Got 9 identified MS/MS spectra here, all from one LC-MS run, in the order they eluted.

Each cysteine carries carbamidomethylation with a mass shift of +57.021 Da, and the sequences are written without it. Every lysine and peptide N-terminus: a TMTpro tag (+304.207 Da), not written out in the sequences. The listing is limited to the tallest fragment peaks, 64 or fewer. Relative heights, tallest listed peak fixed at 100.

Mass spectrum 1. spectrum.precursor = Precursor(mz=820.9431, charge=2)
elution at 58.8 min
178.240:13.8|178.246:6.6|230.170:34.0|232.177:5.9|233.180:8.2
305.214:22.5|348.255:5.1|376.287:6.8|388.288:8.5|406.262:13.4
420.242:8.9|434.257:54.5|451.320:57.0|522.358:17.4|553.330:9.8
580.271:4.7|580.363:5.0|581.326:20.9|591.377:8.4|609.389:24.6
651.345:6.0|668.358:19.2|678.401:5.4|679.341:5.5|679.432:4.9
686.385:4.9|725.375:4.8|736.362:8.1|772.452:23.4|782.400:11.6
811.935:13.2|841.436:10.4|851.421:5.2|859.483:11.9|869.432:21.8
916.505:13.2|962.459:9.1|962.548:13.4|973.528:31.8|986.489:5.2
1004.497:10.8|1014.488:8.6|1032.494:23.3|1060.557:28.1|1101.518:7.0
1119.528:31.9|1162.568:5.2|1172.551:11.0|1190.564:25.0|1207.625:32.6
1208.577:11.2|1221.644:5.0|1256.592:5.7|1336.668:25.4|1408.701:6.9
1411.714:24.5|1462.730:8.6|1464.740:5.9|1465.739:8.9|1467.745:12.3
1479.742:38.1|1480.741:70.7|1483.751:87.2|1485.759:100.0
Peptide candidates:
1) EFSGGSYSAK (very high)
Identified fragments: intact tag (305.214) | a1 (406.262) | b1 (434.257) | y1 (451.320) | y2 (522.358) | a2 (553.330) | b2 (581.326) | y3-H2O (591.377) | y3 (609.389) | b3 (668.358) | b4 (725.375) | y4 (772.452) | b5 (782.400) | precursor-H2O++ (811.935) | a6 (841.436) | b6-H2O (851.421) | y5 (859.483) | b6 (869.432) | y6 (916.505) | y7 (973.528) | a7 (1004.497) | b7-H2O (1014.488) | b7 (1032.494) | y8 (1060.557) | b8-H2O (1101.518) | b8 (1119.528) | a9 (1162.568) | b9-H2O (1172.551) | b9 (1190.564) | y9 (1207.625)

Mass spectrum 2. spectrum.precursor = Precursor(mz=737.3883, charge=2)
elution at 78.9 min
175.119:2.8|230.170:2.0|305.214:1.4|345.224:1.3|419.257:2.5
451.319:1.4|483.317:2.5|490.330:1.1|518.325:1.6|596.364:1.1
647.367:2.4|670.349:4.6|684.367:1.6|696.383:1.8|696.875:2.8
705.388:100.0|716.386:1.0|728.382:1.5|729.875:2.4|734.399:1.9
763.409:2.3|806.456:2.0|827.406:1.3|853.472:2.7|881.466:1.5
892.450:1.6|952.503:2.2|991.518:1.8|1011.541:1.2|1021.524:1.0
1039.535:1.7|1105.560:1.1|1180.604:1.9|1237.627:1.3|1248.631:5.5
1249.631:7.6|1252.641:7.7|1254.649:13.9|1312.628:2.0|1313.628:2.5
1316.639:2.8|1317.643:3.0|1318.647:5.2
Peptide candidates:
1) NVESFASM(ox)LR (high)
Identified fragments: y1 (175.119) | intact tag (305.214) | b1 (419.257) | a2 (490.330) | b2 (518.325) | b3 (647.367) | precursor-CH4SO++ (705.388) | b4-H2O (716.386) | precursor-H2O++ (728.382) | b4 (734.399) | y7-CH4SO (763.409) | y7 (827.406) | a5 (853.472) | b5 (881.466) | y8-CH4SO (892.450) | b6 (952.503) | y9-CH4SO (991.518) | a7 (1011.541) | b7-H2O (1021.524) | b7 (1039.535)

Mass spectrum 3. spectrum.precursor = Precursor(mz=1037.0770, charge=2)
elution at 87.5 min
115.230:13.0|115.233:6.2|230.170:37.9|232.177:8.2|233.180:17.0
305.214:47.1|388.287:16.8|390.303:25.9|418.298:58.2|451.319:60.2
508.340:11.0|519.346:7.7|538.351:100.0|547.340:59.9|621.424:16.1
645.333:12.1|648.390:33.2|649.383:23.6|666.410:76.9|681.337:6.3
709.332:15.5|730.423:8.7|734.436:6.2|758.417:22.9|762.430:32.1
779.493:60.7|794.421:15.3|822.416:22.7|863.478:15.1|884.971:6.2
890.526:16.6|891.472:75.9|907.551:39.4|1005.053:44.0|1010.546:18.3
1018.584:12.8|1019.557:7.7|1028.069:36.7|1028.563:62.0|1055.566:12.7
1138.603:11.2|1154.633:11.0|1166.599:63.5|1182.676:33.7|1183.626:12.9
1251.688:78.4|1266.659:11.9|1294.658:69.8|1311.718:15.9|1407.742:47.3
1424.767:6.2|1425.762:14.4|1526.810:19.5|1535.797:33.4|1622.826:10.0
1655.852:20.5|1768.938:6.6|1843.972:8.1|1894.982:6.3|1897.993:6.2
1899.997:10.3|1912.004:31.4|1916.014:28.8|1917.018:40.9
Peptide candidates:
1) LETNEFQQLQSK (very high)
Identified fragments: intact tag (305.214) | a1 (390.303) | b1 (418.298) | y1 (451.319) | a2 (519.346) | y2 (538.351) | b2 (547.340) | b3 (648.390) | y3-NH3 (649.383) | y3 (666.410) | a4 (734.436) | b4 (762.430) | y4 (779.493) | a5 (863.478) | y5-NH3 (890.526) | b5 (891.472) | y5 (907.551) | y6-NH3 (1018.584) | precursor-H2O++ (1028.069) | precursor-NH3++ (1028.563) | a7 (1138.603) | b7 (1166.599) | y7 (1182.676) | a8 (1266.659) | b8 (1294.658) | y8 (1311.718) | b9 (1407.742) | y9 (1425.762) | y10 (1526.810) | b10 (1535.797) | b11 (1622.826) | y11 (1655.852)

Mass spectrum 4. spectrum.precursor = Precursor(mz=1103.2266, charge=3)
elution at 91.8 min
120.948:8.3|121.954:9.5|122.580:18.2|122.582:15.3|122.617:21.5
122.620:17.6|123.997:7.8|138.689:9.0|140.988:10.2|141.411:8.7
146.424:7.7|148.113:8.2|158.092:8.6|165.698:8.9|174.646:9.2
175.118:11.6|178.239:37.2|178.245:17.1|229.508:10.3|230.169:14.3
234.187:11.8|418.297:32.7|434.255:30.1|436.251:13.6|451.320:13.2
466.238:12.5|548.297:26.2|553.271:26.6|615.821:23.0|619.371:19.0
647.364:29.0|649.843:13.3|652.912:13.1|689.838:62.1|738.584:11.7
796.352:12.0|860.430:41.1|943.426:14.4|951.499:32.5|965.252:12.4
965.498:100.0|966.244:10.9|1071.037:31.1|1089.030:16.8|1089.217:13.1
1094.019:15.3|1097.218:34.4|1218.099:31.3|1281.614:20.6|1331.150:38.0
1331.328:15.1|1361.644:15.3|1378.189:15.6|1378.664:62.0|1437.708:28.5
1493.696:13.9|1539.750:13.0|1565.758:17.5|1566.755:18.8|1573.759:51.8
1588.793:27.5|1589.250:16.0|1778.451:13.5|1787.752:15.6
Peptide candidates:
1) ENVPENSRPATGYPLPPQIFNESQYR (very high)
Identified fragments: y1-NH3 (158.092) | y1 (175.118) | b1 (434.255) | LPPQ internal (436.251) | y3 (466.238) | b2 (548.297) | y4 (553.271) | b8++ (615.821) | a3 (619.371) | b3 (647.364) | y11++ (689.838) | y6 (796.352) | b13++ (860.430) | y7 (943.426) | b15++ (965.498) | precursor-H2O+++ (1097.218) | y21++ (1218.099) | y10 (1281.614) | y23++ (1331.150) | y11-NH3 (1361.644) | b22++ (1378.189) | y11 (1378.664) | y25++ (1437.708) | b12-NH3 (1539.750) | y13 (1588.793)

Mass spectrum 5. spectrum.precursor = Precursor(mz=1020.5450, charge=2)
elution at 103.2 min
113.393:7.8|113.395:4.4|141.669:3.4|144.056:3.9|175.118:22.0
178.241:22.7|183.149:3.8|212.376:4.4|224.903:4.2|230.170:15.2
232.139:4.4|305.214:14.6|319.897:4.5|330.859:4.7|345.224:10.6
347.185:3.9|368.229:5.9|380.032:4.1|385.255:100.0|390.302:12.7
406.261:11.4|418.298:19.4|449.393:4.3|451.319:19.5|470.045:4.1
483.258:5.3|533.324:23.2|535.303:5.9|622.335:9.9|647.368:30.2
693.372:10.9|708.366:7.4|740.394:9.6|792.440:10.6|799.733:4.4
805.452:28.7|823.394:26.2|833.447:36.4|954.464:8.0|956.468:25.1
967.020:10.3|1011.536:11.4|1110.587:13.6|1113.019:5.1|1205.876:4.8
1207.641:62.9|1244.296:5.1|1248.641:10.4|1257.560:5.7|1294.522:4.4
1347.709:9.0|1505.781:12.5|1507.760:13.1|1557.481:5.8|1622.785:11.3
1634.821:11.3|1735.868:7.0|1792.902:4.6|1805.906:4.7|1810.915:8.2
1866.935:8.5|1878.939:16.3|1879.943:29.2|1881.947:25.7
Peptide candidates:
1) LDNWPPSQNAIDPLR (very high)
Identified fragments: y1 (175.118) | intact tag (305.214) | y3-NH3 (368.229) | y3 (385.255) | a1 (390.302) | b1 (418.298) | y4-NH3 (483.258) | b2 (533.324) | b3 (647.368) | a4 (805.452) | b4 (833.447) | precursor-H2O++ (1011.536) | y10 (1110.587) | y11 (1207.641) | y13 (1507.760) | y14 (1622.785) | b13-NH3 (1735.868)

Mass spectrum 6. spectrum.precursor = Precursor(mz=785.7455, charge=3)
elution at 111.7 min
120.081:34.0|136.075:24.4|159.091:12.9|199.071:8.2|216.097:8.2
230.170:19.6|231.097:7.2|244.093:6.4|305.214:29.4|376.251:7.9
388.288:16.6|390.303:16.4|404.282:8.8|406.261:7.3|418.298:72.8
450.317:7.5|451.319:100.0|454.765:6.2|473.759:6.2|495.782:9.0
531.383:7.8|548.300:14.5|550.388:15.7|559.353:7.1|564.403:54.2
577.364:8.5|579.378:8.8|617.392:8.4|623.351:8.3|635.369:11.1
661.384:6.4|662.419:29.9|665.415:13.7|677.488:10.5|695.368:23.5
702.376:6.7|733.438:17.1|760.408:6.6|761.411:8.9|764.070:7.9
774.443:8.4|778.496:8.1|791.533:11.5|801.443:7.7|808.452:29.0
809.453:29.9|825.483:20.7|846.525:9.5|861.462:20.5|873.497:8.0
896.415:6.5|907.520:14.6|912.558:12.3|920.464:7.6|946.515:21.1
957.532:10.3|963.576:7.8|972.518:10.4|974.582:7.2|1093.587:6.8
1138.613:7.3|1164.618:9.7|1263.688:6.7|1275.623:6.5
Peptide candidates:
1) IPFYM(ox)STDCENLLK (very high)
Identified fragments: imm F (120.081) | imm Y (136.075) | EN-CO internal (216.097) | EN internal (244.093) | intact tag (305.214) | a1 (390.303) | b1 (418.298) | y1 (451.319) | y2 (564.403) | b3 (662.419) | y3 (677.488) | y4 (791.533) | b4 (825.483) | b5 (972.518) | b8 (1275.623)

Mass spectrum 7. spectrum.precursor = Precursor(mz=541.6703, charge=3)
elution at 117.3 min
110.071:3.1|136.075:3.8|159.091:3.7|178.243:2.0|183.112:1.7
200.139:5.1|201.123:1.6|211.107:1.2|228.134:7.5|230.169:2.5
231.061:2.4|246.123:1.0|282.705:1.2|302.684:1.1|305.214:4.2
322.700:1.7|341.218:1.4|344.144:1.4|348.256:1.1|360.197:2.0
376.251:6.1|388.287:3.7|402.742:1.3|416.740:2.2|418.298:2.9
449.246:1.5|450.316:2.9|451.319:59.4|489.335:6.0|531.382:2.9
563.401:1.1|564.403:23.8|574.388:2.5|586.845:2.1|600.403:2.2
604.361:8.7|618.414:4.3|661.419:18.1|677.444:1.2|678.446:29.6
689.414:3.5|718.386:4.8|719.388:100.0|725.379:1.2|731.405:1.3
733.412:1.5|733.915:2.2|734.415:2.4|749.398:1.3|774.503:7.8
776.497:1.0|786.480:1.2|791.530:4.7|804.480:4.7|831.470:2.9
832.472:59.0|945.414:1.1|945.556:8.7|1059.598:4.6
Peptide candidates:
1) ALDDILNLK (very high)
Identified fragments: LN-CO internal (200.139) | LN internal (228.134) | DD internal (231.061) | y2++ (282.705) | intact tag (305.214) | ILN internal (341.218) | LDD internal (344.144) | a1 (348.256) | b1 (376.251) | y1 (451.319) | b2 (489.335) | y2 (564.403) | b3 (604.361) | y3-NH3 (661.419) | y3 (678.446) | b4 (719.388) | y4-NH3 (774.503) | y4 (791.530) | a5 (804.480) | b5 (832.472) | b6 (945.556) | b7 (1059.598)

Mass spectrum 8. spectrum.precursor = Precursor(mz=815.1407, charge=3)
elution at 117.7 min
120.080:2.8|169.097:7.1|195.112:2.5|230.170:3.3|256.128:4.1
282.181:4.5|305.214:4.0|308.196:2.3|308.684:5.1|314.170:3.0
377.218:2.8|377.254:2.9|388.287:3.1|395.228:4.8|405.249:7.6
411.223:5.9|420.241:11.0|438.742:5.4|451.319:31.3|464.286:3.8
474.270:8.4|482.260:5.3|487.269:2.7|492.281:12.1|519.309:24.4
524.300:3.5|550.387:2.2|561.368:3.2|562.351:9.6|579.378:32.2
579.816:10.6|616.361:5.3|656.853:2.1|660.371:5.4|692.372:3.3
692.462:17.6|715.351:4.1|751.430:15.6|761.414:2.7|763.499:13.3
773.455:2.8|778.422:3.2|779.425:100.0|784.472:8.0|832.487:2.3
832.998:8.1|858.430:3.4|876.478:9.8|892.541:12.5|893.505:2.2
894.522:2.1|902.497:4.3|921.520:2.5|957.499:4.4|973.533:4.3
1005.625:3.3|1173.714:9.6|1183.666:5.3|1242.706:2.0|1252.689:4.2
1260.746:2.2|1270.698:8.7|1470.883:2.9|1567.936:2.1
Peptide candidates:
1) DVPYPPPLSPAIEAIQK (very high)
Identified fragments: PA internal (169.097) | PP internal (195.112) | SPA internal (256.128) | PAI internal (282.181) | intact tag (305.214) | PPL internal (308.196) | AIE internal (314.170) | PPLS internal (395.228) | PPPL internal (405.249) | PAIE internal (411.223) | b1 (420.241) | y1 (451.319) | PAIEA internal (482.260) | PPPLS internal (492.281) | b2 (519.309) | y2-H2O (561.368) | y2-NH3 (562.351) | y2 (579.378) | b3 (616.361) | y3 (692.462) | a4 (751.430) | b4-H2O (761.414) | y4 (763.499) | b4 (779.425) | y12++ (784.472) | y13++ (832.998) | b5 (876.478) | y5 (892.541) | b6 (973.533) | y6 (1005.625) | y8 (1173.714) | b8 (1183.666) | a9 (1242.706) | b9-H2O (1252.689) | y9 (1260.746) | b9 (1270.698) | y11 (1470.883) | y12 (1567.936)

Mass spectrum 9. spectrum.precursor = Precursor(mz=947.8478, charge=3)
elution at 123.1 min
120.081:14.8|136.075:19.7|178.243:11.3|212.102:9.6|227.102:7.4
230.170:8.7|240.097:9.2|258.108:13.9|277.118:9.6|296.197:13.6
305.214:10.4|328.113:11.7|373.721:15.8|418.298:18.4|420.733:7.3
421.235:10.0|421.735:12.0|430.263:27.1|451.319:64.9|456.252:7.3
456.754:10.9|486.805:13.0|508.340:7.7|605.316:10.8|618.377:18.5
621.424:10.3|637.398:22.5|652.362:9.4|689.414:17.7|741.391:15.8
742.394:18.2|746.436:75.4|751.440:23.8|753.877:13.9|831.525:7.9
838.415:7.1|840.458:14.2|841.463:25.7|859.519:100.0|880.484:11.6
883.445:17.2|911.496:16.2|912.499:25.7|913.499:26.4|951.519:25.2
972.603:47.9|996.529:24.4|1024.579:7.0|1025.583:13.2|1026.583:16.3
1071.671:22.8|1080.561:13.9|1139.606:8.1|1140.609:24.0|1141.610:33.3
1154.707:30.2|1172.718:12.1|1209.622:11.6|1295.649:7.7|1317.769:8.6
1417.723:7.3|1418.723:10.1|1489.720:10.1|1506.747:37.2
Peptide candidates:
1) EALAGLLVTYPNSQEAENWK (very high)
Identified fragments: imm Y (136.075) | PN internal (212.102) | QE-H2O internal (240.097) | QE internal (258.108) | intact tag (305.214) | y1 (451.319) | b3 (618.377) | y2 (637.398) | b4 (689.414) | b5 (746.436) | y3 (751.440) | y10++ (753.877) | a6 (831.525) | b6 (859.519) | y4 (880.484) | y5 (951.519) | b7 (972.603) | b8 (1071.671) | y6 (1080.561) | b9-H2O (1154.707) | b9 (1172.718) | y8 (1295.649) | b10-H2O (1317.769) | y10-NH3 (1489.720) | y10 (1506.747)

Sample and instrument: Material from Homo sapiens was analysed. Recorded for this sample: strain: GSC456; material: glioblastoma stem cells; health: glioblastoma; fraction: 04. The proteins were cleaved with trypsin. Instrument: Orbitrap Fusion Lumos; fragmentation: HCD.